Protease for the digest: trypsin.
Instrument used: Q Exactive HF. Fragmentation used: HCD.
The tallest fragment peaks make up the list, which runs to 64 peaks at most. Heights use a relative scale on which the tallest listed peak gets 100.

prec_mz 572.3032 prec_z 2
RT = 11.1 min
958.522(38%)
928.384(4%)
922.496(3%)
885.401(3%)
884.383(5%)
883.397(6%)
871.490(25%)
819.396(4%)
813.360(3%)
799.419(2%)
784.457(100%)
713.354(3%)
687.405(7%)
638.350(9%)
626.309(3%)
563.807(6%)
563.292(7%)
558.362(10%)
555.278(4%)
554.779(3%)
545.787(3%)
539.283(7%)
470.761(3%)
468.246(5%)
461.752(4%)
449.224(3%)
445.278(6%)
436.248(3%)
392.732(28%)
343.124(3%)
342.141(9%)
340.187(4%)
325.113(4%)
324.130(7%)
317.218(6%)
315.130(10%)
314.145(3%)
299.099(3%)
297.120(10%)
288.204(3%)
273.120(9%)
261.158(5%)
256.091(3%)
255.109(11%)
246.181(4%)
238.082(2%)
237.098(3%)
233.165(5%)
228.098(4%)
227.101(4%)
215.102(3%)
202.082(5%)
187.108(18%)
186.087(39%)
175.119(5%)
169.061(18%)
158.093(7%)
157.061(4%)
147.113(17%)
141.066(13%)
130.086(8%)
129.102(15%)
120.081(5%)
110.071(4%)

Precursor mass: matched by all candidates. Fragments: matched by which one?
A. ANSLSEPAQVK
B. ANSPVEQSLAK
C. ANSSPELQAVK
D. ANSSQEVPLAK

C = ANSSPELQAVK.

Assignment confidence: almost certain, 99%
Assigned peaks: y1 (147.113), y2 (246.181), y3 (317.218), y4 (445.278), y5 (558.362), y6 (687.405), y7 (784.457), y7²⁺ (392.732), y8 (871.490), y8²⁺ (436.248), y9 (958.522), b2 (186.087), b3 (273.120), y1-H2O (129.102), y1-NH3 (130.086), y9-H2O²⁺ (470.761), b2-NH3 (169.061), b3-H2O (255.109), b3-NH3 (256.091), b4-H2O (342.141), b4-NH3 (343.124), a2 (158.093), NS internal (202.082), PE internal (227.101), PEL internal (340.187), PELQ internal (468.246), PELQA internal (539.283), PELQAV internal (638.350)